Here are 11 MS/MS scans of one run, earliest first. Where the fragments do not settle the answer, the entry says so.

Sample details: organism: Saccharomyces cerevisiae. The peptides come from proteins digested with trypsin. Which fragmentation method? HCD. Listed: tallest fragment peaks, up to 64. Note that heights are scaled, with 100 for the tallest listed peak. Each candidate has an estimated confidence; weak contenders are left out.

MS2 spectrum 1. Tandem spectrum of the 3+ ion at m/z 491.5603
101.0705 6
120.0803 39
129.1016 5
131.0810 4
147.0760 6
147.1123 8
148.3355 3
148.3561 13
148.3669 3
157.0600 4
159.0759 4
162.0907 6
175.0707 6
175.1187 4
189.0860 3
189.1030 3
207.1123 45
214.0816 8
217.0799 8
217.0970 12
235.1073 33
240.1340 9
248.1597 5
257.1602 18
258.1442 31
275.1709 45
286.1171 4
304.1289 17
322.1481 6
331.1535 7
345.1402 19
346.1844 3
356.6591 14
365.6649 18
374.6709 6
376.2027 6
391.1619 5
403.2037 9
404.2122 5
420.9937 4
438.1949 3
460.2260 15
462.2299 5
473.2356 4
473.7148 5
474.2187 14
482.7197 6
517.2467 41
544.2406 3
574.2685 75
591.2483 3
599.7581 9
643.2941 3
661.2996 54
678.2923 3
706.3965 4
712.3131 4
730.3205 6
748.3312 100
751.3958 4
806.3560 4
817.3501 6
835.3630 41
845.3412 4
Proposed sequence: SAVQSGHQGSNNMR
Confidence in the match: 90%
Explained peaks:
101.07 Q immonium
131.08 a(2)
159.08 b(2)
175.12 y(1)
240.13 b(3)-H2O
258.14 b(3)
473.24 b(5)
544.24 y(10)++
599.76 y(11)-NH3++
678.29 y(6)
806.36 y(7)
835.36 b(9)-NH3
Further peaks fit a co-eluting peptide: FSSSGGGGGGGR (2+, m/z 491.72): b(2) 235.11, y(4) 346.18, y(5) 403.20, y(6) 460.23, y(7) 517.25, y(8) 574.27, y(9) 661.30, y(10) 748.33

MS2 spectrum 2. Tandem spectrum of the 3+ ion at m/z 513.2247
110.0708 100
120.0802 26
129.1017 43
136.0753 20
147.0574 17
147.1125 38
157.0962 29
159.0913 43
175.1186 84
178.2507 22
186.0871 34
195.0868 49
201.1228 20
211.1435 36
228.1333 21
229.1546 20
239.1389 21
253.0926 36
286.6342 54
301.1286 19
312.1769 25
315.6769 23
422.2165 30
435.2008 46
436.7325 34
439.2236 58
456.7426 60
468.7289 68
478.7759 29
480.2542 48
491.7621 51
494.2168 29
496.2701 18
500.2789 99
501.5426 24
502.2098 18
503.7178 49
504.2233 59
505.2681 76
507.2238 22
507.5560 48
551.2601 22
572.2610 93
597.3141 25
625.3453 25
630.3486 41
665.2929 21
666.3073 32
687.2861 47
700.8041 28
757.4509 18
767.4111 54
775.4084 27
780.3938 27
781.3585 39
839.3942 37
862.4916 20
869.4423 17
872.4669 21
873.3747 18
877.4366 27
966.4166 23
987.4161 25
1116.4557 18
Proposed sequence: HGQVENWDHMER
Confidence in the match: 99%
Explained peaks:
110.07 H immonium
159.09 W immonium
175.12 y(1)
195.09 b(2)
286.63 y(4)++
422.22 b(4)
435.20 y(3)
494.22 y(7)++
507.22 p-H2O+++
507.56 p-NH3+++
551.26 b(5)
572.26 y(4)
665.29 b(6)
687.29 y(5)
700.80 y(11)++
873.37 y(6)
966.42 b(8)
987.42 y(7)
1116.46 y(8)

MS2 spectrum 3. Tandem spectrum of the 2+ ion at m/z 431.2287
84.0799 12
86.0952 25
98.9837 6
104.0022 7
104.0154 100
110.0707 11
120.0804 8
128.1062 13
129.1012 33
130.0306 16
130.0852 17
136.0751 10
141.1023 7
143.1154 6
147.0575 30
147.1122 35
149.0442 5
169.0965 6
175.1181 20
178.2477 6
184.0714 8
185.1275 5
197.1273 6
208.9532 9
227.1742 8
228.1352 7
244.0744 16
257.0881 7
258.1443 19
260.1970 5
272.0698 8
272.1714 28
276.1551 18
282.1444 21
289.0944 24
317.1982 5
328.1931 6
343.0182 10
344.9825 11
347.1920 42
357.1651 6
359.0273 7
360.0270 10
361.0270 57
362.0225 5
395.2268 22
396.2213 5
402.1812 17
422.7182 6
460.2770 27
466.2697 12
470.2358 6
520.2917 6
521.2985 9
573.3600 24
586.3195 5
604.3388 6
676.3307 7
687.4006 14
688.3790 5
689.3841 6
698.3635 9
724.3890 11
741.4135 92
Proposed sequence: C[+71.0371]NLLAEK
Confidence in the match: 90%
Explained peaks:
84.08 K-NH3 immonium
86.10 L/I immonium
129.10 y(1)-H2O
130.09 y(1)-NH3
147.06 a(1)
147.11 y(1)
258.14 y(2)-H2O
272.07 b(2)-NH3
276.16 y(2)
289.09 b(2)
347.19 y(3)
402.18 b(3)
422.72 p-NH3++
460.28 y(4)
573.36 y(5)
687.40 y(6)

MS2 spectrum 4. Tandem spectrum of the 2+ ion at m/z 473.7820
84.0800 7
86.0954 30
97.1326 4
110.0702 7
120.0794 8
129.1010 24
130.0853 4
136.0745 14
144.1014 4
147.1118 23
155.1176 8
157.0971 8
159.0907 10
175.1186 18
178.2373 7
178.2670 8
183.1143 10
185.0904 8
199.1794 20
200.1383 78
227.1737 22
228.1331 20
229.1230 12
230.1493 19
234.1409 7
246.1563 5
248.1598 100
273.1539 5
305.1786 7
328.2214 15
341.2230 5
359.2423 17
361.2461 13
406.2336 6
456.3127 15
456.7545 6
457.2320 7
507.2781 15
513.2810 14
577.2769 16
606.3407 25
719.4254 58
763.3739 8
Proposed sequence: NILVTTASK
Confidence in the match: 99%
Explained peaks:
84.08 K-NH3 immonium
86.10 L/I immonium
129.10 y(1)-H2O
130.09 y(1)-NH3
147.11 y(1)
200.14 a(2)
228.13 b(2)
234.14 y(2)
305.18 y(3)
341.22 b(3)
406.23 y(4)
507.28 y(5)
606.34 y(6)
719.43 y(7)

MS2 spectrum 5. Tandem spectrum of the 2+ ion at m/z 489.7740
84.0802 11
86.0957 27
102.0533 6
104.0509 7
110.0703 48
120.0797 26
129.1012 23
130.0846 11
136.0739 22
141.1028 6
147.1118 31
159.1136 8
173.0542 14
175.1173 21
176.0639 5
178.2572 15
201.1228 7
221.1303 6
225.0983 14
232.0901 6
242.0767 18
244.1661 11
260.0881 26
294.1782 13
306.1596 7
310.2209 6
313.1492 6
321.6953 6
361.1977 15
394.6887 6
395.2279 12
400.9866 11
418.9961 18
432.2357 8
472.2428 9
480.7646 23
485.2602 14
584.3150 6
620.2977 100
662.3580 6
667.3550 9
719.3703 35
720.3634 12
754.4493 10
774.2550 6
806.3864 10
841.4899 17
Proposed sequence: HSFIVTFK
Confidence in the match: 99%
Explained peaks:
84.08 K-NH3 immonium
86.10 L/I immonium
110.07 H immonium
120.08 F immonium
129.10 y(1)-H2O
130.08 y(1)-NH3
147.11 y(1)
225.10 b(2)
294.18 y(2)
395.23 y(3)
480.76 p-H2O++
485.26 b(4)
584.32 b(5)
667.36 b(6)-H2O
754.45 y(6)
841.49 y(7)

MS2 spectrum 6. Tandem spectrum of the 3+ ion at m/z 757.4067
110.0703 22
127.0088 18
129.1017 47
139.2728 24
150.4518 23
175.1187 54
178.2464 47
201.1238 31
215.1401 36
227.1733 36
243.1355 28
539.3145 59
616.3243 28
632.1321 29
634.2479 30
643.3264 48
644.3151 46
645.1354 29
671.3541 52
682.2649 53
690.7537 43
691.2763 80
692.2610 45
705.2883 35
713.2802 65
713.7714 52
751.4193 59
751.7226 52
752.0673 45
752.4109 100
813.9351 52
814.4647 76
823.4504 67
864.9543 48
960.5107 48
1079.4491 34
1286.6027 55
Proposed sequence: EIYHTPLLELTHAAQLQHR
Confidence in the match: 90%
Explained peaks:
110.07 H immonium
175.12 y(1)
215.14 a(2)
243.14 b(2)
644.32 b(5)
751.72 p-NH3+++
752.41 y(6)
823.45 y(7)
960.51 y(8)

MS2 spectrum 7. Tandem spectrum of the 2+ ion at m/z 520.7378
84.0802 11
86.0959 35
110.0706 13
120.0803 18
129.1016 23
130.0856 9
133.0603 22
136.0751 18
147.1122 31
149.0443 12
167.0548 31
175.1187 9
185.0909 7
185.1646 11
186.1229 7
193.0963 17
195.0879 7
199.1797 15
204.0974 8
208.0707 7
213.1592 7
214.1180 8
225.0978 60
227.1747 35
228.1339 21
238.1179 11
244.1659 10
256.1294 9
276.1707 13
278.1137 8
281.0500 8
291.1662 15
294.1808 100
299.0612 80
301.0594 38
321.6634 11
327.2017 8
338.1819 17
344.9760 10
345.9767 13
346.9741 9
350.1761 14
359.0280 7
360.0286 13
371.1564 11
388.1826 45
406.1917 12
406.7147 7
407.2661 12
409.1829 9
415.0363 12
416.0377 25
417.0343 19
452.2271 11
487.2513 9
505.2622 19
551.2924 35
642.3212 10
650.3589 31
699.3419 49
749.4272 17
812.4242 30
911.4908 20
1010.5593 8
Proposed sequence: GYGFEVPSAN
Confidence in the match: 90%
Explained peaks:
120.08 F immonium
133.06 y(1)
136.08 Y immonium
193.10 a(2)
204.10 y(2)
278.11 b(3)
371.16 y(4)-NH3
388.18 y(4)
487.25 y(5)

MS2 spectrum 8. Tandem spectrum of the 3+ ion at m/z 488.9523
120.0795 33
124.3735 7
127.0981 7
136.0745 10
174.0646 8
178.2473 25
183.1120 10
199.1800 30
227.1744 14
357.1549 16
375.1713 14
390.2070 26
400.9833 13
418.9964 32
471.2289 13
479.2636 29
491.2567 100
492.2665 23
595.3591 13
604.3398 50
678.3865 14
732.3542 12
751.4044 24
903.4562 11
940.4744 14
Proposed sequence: ILLSVSTFITSQR
Confidence in the match: 90%
Explained peaks:
120.08 F immonium
199.18 a(2)
227.17 b(2)
390.21 y(3)
491.26 y(4)
604.34 y(5)
751.40 y(6)

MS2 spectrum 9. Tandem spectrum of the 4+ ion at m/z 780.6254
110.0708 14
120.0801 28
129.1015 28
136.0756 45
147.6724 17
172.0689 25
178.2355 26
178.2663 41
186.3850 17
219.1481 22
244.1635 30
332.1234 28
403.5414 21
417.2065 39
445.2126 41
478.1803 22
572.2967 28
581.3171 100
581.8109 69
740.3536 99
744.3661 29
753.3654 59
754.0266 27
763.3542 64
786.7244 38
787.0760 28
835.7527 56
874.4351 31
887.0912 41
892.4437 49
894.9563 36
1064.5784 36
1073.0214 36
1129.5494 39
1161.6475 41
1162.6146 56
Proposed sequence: [-17.0265]-QGYLGNFVNNEIHYYYPPVKPQGC[+71.0371]HK
Confidence in the match: 90%
Explained peaks:
110.07 H immonium
120.08 F immonium
129.10 y(1)-H2O
136.08 Y immonium
332.12 b(3)
445.21 b(4)
581.32 y(10)++
740.35 y(6)
744.37 y(12)++
753.37 y(18)+++
763.35 b(7)
892.44 y(22)+++
1064.58 y(9)
1129.55 y(18)++
1161.65 y(10)

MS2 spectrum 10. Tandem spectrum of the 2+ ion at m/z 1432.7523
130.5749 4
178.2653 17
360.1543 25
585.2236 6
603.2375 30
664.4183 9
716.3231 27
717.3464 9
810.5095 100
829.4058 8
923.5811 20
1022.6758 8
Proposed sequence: (ac)-SNPFDLLGNDVEDADVVVLPPKEIVK
Confidence in the match: 60%
Explained peaks:
360.15 int(PFD)
585.22 b(5)-H2O
603.24 b(5)
716.32 b(6)
810.51 y(7)
829.41 b(7)
923.58 y(8)
1022.68 y(9)

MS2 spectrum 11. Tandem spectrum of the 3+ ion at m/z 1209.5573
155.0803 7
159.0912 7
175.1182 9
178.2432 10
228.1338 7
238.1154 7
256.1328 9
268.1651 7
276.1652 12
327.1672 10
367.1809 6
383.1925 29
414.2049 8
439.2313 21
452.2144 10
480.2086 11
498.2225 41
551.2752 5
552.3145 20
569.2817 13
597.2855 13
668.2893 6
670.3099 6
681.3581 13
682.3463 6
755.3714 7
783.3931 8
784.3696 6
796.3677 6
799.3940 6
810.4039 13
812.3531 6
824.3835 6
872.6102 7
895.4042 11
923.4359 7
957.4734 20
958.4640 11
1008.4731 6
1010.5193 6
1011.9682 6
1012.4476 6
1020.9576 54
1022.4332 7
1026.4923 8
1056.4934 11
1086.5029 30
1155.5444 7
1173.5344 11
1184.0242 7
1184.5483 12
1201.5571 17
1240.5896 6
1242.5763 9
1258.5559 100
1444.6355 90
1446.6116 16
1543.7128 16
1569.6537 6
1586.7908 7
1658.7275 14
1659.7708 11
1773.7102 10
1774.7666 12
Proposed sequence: VQEDGPWTLFSPSAAPGLDDVWGDEFEELYTR
Confidence in the match: 99%
Explained peaks:
155.08 int(GP)
159.09 W immonium
175.12 y(1)
228.13 b(2)
268.17 int(PGL)
276.17 y(2)
327.17 int(PSAA)
383.19 int(PGLD)
439.23 y(3)
498.22 int(PGLDD)
552.31 y(4)
597.29 int(PGLDDV)
681.36 y(5)
810.40 y(6)
812.35 b(7)
895.40 b(8)-H2O
957.47 y(7)
1008.47 b(9)-H2O
1011.97 y(17)-H2O++
1012.45 y(17)-NH3++
1020.96 y(17)++
1026.49 b(9)
1056.49 y(18)++
1086.50 y(8)
1155.54 b(10)-H2O
1173.53 b(10)
1184.02 y(21)++
1201.56 y(9)
1242.58 b(11)-H2O
1258.56 y(10)
1444.64 y(11)
1543.71 y(12)
1658.73 y(13)